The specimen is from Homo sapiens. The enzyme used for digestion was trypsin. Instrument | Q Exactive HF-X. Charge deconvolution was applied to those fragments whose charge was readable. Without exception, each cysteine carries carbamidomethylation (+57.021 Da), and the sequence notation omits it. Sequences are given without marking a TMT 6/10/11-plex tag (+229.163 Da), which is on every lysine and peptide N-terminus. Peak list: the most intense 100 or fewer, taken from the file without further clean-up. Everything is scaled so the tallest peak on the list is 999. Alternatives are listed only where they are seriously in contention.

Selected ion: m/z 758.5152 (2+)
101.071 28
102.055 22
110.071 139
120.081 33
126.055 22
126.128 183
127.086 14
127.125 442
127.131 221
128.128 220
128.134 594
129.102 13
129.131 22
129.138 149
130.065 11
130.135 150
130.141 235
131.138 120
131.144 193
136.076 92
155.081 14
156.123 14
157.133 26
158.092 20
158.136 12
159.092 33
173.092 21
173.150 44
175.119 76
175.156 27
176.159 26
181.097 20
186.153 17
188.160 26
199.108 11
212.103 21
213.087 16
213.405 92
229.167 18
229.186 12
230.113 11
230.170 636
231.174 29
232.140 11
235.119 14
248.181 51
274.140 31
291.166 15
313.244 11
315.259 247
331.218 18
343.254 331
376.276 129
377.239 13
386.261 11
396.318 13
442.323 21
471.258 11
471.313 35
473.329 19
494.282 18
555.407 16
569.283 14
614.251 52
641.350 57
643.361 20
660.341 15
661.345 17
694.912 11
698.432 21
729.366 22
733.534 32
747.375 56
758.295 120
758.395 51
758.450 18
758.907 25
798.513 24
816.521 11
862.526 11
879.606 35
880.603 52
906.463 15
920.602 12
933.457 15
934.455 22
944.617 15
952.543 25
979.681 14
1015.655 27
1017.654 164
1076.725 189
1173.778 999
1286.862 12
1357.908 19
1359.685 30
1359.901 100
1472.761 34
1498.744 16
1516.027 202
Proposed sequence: LPPVFKK - 98%
Mods: only the fixed ones
Monoisotopic mass: 1515.0157 Da
Share of listed intensity explained: 71%
Bonds covered: 6 of 6
Protein: 3-ketoacyl-CoA thiolase, mitochondrial (ACAA2, P42765)
Location: 235-241
Precursor neutral mass: 1515.016 Da
Residues the ladder does not order: none
Interpreted peaks: 120.081 = immonium F, 126.128 = reporter, 127.125 = reporter, 127.131 = reporter, 128.128 = reporter, 128.134 = reporter, 129.131 = reporter, 129.138 = reporter, 130.135 = reporter, 130.141 = reporter, 131.138 = reporter, 131.144 = reporter, 230.170 = tag ion, 231.174 = tag ion isotope, 315.259 = a1, 343.254 = b1, 376.276 = y1, 733.534 = y2, 798.513 = internal-PPVFK, 880.603 = y3, 979.681 = y4, 1076.725 = y5, 1173.778 = y6, 1516.027 = parent